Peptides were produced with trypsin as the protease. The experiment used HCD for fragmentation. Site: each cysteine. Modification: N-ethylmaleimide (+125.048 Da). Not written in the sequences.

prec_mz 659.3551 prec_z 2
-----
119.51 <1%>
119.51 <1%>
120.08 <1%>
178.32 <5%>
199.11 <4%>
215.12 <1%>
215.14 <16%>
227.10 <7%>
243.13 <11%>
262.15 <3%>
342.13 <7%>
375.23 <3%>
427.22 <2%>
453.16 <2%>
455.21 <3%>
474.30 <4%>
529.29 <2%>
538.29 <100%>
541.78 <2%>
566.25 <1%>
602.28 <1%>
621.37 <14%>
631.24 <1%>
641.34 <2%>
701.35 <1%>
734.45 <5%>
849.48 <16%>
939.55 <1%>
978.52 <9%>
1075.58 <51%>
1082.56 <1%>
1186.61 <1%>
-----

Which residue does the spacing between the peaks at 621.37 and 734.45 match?
gap=113.08; residue=leucine or isoleucine (L/I); residue mass=113.08

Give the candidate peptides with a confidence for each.
IEPEDIFVLSR (confidence 99%)

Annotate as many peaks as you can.
262.15 is y2, 375.23 is y3, 474.30 is y4, 621.37 is y5, 734.45 is y6, 849.48 is y7, 978.52 is y8, 1075.58 is y9, 538.29 is y9^2, 243.13 is b2, 529.29 is y9-H2O^2, 1186.61 is y10-H2O, 566.25 is b5-H2O, 215.14 is a2, 199.11 is int(EP-CO), 227.10 is int(EP), 342.13 is int(PED), 455.21 is int(PEDI), 602.28 is int(PEDIF), 701.35 is int(PEDIFV), 120.08 is imm. F

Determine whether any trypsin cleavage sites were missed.
None.

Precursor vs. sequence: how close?
The deviation from the calculated m/z of 659.3561 is -1.5 ppm.